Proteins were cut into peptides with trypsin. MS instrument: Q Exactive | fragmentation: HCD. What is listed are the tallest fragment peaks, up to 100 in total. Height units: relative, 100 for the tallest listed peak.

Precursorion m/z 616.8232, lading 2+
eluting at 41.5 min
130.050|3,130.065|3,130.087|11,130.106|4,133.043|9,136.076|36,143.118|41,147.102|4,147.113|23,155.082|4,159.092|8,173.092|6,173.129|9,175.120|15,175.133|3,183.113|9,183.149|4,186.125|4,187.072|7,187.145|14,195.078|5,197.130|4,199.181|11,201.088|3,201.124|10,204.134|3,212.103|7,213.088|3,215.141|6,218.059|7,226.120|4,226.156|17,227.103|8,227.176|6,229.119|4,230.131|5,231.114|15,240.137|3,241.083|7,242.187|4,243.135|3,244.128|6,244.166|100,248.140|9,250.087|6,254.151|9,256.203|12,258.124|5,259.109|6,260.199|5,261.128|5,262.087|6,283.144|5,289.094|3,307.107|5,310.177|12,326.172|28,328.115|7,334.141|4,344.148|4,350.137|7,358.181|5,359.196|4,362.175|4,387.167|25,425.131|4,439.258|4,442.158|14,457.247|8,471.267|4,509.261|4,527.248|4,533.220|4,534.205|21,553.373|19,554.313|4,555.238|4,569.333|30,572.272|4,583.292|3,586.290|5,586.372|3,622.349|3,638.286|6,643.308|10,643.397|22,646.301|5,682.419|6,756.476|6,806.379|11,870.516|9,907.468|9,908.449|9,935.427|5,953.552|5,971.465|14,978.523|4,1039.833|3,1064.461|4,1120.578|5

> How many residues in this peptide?
Residues: 10.

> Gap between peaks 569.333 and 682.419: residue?
The gap equals 113.086 and corresponds to leucine or isoleucine (L/I), which has a residue mass of 113.084.

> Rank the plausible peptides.
QFQM[+15.9949]IPLDPK (0.99)

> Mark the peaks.
  244.166 y2
  569.333 y5
  326.172 internal PLD
  387.167 b3-NH3
  147.113 y1
  534.205 b4-NH3
  226.156 y2-H2O
  971.465 b8-H2O
  130.087 y1-NH3
  248.140 a2
  259.109 b2-NH3
  682.419 y6
  646.301 b5-H2O
  358.181 internal M[+15.9949]IP
  258.124 b2-H2O
  533.220 b4-H2O
  439.258 internal IPLD
  471.267 internal M[+15.9949]IPL
  359.196 y3

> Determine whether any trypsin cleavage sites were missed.
There are none.

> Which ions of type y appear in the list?
y1, y2, y3, y5 and y6.